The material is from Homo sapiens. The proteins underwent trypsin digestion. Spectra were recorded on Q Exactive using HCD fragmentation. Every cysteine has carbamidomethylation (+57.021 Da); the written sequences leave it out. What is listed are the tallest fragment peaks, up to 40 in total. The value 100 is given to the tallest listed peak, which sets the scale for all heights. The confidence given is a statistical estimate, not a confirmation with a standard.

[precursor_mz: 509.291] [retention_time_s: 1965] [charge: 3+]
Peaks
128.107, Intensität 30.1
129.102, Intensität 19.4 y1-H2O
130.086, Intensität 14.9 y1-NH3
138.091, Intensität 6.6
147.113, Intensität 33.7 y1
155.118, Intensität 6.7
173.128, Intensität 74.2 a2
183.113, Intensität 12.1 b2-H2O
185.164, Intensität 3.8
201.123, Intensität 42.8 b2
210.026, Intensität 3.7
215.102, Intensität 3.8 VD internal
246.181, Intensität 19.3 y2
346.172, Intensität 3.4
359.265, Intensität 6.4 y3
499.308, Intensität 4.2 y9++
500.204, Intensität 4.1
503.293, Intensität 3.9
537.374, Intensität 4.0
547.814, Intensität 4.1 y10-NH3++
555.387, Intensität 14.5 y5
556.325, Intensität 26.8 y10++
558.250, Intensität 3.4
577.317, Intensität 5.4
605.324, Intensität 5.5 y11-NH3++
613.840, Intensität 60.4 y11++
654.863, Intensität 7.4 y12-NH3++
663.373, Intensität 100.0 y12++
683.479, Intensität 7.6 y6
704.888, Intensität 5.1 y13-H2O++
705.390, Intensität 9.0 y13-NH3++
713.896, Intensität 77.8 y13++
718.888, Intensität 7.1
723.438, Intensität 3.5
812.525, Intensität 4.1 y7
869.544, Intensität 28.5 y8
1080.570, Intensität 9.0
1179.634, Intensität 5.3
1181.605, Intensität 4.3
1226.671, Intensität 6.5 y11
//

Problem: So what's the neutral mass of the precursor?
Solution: Multiplying (m/z − 1.00728) by 3 gives a neutral mass of 1524.851 Da.

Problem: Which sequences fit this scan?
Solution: VTVDNQGEKPVLVK
Est. probability: 0.99

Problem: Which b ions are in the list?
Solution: b2.